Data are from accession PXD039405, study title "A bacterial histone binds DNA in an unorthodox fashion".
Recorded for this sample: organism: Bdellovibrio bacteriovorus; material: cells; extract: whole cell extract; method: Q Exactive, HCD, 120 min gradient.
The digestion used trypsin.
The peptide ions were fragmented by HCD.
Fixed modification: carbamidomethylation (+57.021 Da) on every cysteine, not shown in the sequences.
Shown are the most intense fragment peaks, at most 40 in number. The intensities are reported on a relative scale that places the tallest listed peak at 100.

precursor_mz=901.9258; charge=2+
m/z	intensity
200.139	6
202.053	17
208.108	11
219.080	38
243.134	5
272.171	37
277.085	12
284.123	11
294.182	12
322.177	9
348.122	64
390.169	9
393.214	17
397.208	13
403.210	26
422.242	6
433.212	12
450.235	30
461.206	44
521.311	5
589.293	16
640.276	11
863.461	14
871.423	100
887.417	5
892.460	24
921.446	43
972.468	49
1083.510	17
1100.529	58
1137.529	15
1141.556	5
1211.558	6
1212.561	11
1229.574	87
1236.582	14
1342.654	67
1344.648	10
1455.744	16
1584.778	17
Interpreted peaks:
mz,ion
272.17,y(2) +PR
403.21,y(3) +M
589.29,y(4) +W
871.42,y(7) +PNA
972.47,y(8) +T
1100.53,y(9) +Q
1229.57,y(10) +E
1342.65,y(11) +L
1455.74,y(12) +L
1584.78,y(13) +E
219.08,b(2) +AM[+15.9949]
348.12,b(3) +E
461.21,b(4) +L
1083.51,y(9)-NH3
1211.56,y(10)-H2O
284.12,b(3)-CH4SO
397.21,b(4)-CH4SO
433.21,a(4)
243.13,internal EL
277.09,internal M[+15.9949]E
390.17,internal M[+15.9949]EL
Proposed sequence: AM[+15.9949]ELLEQTPNAWMPR
Certainty: probable
Chemical formula: C78H123N21O24S2
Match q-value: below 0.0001
Source protein: cysteine synthase (Bd1710, Q6MMC6)
Protein positions: 129-143
Stretches of unproven order: A1-M2, P9-A11, P14-R15